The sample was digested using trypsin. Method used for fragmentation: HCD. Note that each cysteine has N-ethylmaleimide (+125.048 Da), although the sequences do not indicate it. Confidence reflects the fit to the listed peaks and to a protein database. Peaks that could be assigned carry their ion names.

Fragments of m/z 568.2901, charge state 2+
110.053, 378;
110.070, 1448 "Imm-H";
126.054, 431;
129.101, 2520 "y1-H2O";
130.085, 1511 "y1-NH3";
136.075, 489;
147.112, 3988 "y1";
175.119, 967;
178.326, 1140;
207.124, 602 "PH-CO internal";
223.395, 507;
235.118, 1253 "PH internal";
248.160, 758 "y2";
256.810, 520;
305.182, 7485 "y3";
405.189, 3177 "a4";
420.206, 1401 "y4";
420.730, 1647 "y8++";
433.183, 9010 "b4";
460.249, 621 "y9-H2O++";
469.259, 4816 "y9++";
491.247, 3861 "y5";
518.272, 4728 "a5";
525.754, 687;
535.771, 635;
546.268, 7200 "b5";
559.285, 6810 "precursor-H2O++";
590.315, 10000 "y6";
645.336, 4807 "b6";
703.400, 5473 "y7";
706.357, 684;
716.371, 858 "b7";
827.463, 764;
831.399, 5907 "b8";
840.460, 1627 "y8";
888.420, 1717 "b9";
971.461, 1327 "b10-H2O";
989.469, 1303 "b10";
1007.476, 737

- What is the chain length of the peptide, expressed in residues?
  Its length is 11 residues.

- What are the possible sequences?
  [-17.0265]-QSPHIVADGTK, firm, 99%

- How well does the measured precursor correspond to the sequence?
  Expected m/z 568.2907; deviation -1.1 ppm.

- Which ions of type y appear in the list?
  y1, y2, y3, y4, y5, y6, y7, y8 and y9.